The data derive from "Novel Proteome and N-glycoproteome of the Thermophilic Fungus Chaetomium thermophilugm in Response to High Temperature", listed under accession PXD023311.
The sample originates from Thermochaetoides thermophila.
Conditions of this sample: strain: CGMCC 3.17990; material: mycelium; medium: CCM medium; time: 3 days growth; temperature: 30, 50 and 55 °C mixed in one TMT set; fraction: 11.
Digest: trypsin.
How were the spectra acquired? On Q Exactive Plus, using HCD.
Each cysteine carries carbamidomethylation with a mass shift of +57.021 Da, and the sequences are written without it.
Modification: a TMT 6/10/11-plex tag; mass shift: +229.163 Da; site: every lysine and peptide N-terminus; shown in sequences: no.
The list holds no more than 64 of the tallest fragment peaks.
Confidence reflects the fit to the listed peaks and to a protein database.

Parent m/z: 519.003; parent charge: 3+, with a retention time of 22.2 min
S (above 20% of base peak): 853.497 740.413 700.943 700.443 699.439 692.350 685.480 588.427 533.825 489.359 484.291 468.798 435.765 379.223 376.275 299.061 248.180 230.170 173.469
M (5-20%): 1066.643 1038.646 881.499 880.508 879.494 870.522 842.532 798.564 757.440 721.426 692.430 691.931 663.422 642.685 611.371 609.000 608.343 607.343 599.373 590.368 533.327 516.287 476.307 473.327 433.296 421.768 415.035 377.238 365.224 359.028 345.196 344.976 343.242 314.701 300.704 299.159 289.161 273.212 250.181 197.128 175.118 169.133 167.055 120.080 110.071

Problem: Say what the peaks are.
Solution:
169.13 PV-28 internal
197.13 PV internal
230.17 intact tag
250.18 b2^2
314.70 b3^2
343.24 y4^2
376.28 y1
379.22 b4^2
435.77 b5^2
484.29 b6^2
489.36 y2
533.83 b7^2
588.43 y3
590.37 b8^2
611.37 b3-17
685.48 y4
740.41 b4-17
757.44 b4
798.56 y5
842.53 a5
853.50 b5-17
870.52 b5
1038.65 y7-18
1066.64 b7

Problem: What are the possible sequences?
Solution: LREELPVLK, secure